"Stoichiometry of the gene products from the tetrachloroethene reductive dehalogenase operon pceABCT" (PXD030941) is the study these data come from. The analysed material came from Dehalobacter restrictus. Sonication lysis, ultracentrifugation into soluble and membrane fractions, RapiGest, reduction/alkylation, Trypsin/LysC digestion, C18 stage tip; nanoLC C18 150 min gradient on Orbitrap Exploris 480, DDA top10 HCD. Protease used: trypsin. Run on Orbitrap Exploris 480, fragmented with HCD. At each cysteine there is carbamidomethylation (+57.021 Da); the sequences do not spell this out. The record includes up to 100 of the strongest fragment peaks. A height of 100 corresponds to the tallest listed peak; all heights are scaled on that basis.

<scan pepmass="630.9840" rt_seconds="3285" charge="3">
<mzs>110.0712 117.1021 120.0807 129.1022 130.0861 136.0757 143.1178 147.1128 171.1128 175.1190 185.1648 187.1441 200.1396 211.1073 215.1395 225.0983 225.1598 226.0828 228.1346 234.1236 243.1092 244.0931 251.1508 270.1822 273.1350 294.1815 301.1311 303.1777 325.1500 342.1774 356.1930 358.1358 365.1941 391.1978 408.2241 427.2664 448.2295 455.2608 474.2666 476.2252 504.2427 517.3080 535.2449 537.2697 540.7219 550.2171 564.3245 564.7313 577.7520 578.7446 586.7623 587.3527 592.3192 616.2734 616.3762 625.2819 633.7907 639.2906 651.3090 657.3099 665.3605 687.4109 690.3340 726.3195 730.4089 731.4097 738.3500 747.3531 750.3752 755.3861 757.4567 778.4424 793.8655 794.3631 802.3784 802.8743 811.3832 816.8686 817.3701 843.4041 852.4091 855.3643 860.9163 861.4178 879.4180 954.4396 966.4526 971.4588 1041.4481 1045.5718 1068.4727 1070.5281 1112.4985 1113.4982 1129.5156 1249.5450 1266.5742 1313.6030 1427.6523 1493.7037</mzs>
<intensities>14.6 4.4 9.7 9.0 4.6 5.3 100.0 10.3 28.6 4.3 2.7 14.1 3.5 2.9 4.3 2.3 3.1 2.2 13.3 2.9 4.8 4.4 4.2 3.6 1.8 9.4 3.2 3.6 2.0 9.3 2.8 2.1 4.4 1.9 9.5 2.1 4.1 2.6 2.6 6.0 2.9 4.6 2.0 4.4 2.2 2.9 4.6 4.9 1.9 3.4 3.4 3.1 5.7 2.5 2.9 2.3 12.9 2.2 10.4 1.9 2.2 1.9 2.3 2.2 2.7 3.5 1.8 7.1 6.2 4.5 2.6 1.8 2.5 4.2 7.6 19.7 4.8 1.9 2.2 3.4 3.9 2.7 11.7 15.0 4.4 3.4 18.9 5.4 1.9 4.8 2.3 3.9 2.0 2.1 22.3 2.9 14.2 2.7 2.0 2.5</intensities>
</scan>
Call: GIVQNLHYSEVNENFK
Confidence: high, 99%
Mods: none
Theoretical neutral mass: 1889.9272 Da
Error: +1.6 ppm
Matched intensity: 71%
Bonds covered: 14 of 15
From protein: N-acetyl-gamma-glutamyl-phosphate reductase (argC, A0A857DG37)
Protein positions: 183-198
Explained peaks:
* 110.07 = imm. H
* 120.08 = imm. F
* 129.10 = y1-H2O
* 130.09 = y1-NH3
* 136.08 = imm. Y
* 143.12 = a2
* 147.11 = y1
* 171.11 = b2
* 200.14 = internal VQ-CO
* 226.08 = internal NE-H2O
* 228.13 = internal VQ
* 243.11 = internal QN
* 244.09 = internal NE
* 251.15 = internal LH
* 270.18 = b3
* 273.14 = internal HY-CO
* 294.18 = y2
* 301.13 = internal HY
* 342.18 = internal VQN
* 356.19 = internal QNL
* 358.14 = internal NEN
* 365.19 = internal NLH
* 391.20 = y3-NH3
* 408.22 = y3
* 455.26 = internal IVQN
* 537.27 = y4
* 625.28 = y10-NH3++
* 633.79 = y10++
* 651.31 = y5
* 690.33 = y11++
* 738.35 = y12-H2O++
* 747.35 = y12++
* 750.38 = y6
* 802.38 = y13-H2O++
* 802.87 = y13-NH3++
* 811.38 = y13++
* 852.41 = y14-NH3++
* 860.92 = y14++
* 861.42 = y7-H2O
* 879.42 = y7
* 966.45 = y8
* 1112.50 = y9-NH3
* 1113.50 = y9-NH3 iso1
* 1129.52 = y9
* 1249.55 = y10-NH3
* 1266.57 = y10
* 1493.70 = y12